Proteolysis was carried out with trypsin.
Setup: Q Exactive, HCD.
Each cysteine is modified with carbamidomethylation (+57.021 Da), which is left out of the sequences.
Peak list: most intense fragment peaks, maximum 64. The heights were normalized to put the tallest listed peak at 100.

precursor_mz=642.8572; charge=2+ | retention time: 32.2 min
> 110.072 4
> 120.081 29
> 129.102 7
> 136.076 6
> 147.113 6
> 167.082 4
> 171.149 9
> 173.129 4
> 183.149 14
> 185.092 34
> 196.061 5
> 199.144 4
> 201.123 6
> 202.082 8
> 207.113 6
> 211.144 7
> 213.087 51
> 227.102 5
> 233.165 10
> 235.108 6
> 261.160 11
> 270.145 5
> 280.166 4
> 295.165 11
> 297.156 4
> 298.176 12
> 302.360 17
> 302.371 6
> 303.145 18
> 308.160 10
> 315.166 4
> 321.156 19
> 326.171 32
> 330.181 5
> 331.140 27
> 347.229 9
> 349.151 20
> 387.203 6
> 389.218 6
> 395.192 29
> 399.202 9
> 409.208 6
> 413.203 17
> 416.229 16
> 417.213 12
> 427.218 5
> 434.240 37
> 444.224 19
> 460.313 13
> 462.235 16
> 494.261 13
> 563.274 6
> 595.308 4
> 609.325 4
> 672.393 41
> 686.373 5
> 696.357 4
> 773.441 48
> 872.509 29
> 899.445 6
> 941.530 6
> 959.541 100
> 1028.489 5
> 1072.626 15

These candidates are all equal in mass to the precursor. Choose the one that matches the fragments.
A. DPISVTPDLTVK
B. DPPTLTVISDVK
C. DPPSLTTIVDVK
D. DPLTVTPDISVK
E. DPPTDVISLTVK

Answer: A
Matched b and y ions: 11 for A, 3 for B, 3 for C, 6 for D and 5 for E.

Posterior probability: 99%
Fragment assignments: 959.541 = y9 | 213.087 = b2 | 773.441 = y7 | 672.393 = y6 | 185.092 = a2 | 326.171 = b3 | 395.192 = b4-H2O | 872.509 = y8 | 413.203 = b4 | 1072.626 = y10 | 183.149 = internal PI-CO | 460.313 = y4 | 494.261 = b5-H2O | 298.176 = a3 | 308.160 = b3-H2O | 347.229 = y3 | 211.144 = internal PI | 129.102 = y1-H2O | 201.123 = internal IS | 941.530 = y9-H2O | 147.113 = y1 | 427.218 = internal TPDL | 595.308 = b6-H2O | 173.129 = internal IS-CO